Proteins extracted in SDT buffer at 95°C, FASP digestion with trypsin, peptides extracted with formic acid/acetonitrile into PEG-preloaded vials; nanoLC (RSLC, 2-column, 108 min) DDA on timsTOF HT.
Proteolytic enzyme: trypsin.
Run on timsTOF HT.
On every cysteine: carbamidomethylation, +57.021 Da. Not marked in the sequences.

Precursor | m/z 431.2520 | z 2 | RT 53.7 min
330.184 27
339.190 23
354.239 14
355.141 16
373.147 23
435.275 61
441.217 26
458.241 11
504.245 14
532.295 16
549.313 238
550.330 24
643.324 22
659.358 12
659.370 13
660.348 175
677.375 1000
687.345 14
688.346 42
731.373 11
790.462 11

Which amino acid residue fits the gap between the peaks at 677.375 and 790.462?
Measured gap 113.087 versus residue mass 113.084: a match to leucine or isoleucine (L/I).

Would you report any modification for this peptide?
No modification to report.

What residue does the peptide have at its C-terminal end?
R (arginine).

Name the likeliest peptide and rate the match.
{"AIQNFLR": "near certain"}

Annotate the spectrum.
339.190 (y5++); 435.275 (y3); 532.295 (y4-NH3); 549.313 (y4); 660.348 (y5-NH3); 677.375 (y5); 790.462 (y6)

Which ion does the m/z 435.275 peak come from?
For m/z 435.275, the assignment is y3: the last 3 residues (FLR), charge 1+.

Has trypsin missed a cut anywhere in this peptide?
There are none.